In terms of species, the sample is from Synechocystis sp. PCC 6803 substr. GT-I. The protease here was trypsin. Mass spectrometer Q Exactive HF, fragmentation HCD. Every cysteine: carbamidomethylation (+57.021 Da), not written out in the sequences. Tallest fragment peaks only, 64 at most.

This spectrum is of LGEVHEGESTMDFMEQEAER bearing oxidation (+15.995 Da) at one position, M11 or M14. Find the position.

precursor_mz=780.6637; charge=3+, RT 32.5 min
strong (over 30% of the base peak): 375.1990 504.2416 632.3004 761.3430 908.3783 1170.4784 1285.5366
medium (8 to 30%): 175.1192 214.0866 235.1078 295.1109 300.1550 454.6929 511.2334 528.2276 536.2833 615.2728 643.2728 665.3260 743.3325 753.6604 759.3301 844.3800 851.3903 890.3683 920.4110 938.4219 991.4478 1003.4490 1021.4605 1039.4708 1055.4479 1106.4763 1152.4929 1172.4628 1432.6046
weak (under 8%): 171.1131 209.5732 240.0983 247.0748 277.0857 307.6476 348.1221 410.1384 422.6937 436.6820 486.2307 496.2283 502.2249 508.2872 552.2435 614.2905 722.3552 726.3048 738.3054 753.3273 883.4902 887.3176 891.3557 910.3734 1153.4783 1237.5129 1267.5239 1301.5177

With the modification at M14, the peptide reads LGEVHEGESTMDFM[+15.9949]EQEAER. ion(s): y7 at 908.3783, y9 at 1170.4784 and b12 at 1285.5366 | fits: M14 | does not fit: M11.

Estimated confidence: 0.99
Explained peaks: 761.3430 is y6, 1285.5366 is b12, 632.3004 is y5, 908.3783 is y7, 504.2416 is y4, 1170.4784 is y9, 375.1990 is y3, 851.3903 is b8, 1106.4763 is y9-CH4SO, 844.3800 is y7-CH4SO, 1055.4479 is y8, 175.1192 is y1, 1021.4605 is b10-H2O, 643.2728 is b12^2+, 1039.4708 is b10, 991.4478 is y8-CH4SO, 665.3260 is b6, 743.3325 is y6-H2O, 938.4219 is b9, 528.2276 is y8^2+, 759.3301 is precursor-CH4SO^3+, 536.2833 is b5, 454.6929 is y7^2+, 1432.6046 is b13, 920.4110 is b9-H2O, 1152.4929 is b11-H2O, 615.2728 is y5-NH3, 890.3683 is y7-H2O, 511.2334 is b10-H2O^2+, 300.1550 is b3, 295.1109 is FM[+15.9949] internal, 1301.5177 is y10, 277.0857 is M[+15.9949]E internal, 496.2283 is y8-CH4SO^2+, 247.0748 is MD internal, 422.6937 is y7-CH4SO^2+, 171.1131 is b2, 508.2872 is a5, 348.1221 is TMD internal, 1237.5129 is y10-CH4SO, 1267.5239 is b12-H2O, 410.1384 is DFM[+15.9949] internal, 486.2307 is y4-H2O, 614.2905 is y5-H2O, 891.3557 is y7-NH3, 307.6476 is y5-H2O^2+